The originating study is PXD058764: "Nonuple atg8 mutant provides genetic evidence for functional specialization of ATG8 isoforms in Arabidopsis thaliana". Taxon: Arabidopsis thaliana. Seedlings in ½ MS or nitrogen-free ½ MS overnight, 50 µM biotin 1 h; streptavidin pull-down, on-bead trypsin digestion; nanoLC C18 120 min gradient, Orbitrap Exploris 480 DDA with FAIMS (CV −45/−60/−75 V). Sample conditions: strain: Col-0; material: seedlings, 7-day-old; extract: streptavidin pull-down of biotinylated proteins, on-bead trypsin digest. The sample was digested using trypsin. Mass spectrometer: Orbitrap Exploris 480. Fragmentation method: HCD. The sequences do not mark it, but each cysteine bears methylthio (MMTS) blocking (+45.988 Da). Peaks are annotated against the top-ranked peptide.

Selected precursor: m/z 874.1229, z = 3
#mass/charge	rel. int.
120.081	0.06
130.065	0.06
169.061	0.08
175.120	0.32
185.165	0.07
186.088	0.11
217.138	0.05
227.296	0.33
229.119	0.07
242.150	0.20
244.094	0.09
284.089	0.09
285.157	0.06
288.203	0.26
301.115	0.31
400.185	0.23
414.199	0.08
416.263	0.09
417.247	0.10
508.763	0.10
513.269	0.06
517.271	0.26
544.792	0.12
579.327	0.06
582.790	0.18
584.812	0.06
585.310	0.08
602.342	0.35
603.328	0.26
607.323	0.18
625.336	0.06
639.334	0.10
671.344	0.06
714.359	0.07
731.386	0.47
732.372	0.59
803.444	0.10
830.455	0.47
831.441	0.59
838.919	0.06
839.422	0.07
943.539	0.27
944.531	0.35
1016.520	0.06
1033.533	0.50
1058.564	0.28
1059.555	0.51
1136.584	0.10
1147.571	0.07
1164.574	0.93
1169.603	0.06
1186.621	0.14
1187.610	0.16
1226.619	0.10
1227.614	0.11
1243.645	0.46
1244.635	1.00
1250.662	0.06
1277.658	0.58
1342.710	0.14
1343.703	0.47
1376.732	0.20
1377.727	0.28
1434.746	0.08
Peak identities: 175.120 (y1), 288.203 (y2), 417.247 (y3), 603.328 (y4), 732.372 (y5), 831.441 (y6), 944.531 (y7), 1059.555 (y8), 1187.610 (y9), 1244.635 (y10), 1343.703 (y11), 242.150 (b2), 607.323 (b5), 803.444 (b7), 1033.533 (b9), 517.271 (b9(2+)), 1164.574 (b10), 582.790 (b10(2+)), 1277.658 (b11), 639.334 (b11(2+)), 1376.732 (b12), 838.919 (b15(2+)), 714.359 (y5-H2O), 1169.603 (y9-H2O), 585.310 (y9-H2O(2+)), 1226.619 (y10-H2O), 1227.614 (y10-NH3), 1016.520 (b9-NH3), 508.763 (b9-NH3(2+)), 579.327 (a5), 1136.584 (a10), 186.088 (int. GQ), 229.119 (int. VE), 244.094 (int. QD), 285.157 (int. VGQ), 301.115 (int. GQD), 400.185 (int. VGQD), 414.199 (int. GQDL), 671.344 (int. PVTEMI), 839.422 (b15(2+)+i), 1377.727 (b12+i)
Interpretation: LQVEHPVTEMIVGQDLVEWQ(+0.98)IR
Confidence: low, 45%
Close rivals: LQVEHPVTEMIVGQDLVEWQIR picked at isotope +1, very low, 35%; LQVEHPVTEMIVGQ(+0.98)DLVEWQIR, very low, 10%